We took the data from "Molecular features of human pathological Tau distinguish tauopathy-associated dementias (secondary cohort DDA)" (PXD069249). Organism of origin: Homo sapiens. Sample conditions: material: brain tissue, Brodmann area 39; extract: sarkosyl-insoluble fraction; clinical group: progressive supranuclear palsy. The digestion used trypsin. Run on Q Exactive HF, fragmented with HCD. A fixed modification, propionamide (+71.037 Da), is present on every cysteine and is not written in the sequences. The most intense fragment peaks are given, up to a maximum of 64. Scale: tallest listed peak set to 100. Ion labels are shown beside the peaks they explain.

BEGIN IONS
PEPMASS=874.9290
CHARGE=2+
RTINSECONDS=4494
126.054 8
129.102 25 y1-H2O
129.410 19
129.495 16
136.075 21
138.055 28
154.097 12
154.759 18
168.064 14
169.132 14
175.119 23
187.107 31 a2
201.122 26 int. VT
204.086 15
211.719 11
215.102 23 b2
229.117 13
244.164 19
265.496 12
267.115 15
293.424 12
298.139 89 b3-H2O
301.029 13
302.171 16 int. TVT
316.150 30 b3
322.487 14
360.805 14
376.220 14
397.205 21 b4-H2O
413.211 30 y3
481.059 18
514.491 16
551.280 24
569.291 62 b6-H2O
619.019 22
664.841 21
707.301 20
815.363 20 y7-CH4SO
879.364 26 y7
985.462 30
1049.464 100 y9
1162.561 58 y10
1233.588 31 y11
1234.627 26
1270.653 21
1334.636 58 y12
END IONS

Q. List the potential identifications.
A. DVTVTAIGIGDM[Oxidation]FHEK (0.99)

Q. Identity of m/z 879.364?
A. The peak at m/z 879.364 is the ion y7, which here means the last 7 residues (GDMFHEK), charge 1+.

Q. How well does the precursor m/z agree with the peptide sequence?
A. A theoretical m/z of 874.9298 puts the error at -0.9 ppm.

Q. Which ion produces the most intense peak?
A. Peak m/z 1049.464 -> y9: the last 9 residues (GIGDMFHEK), charge 1+.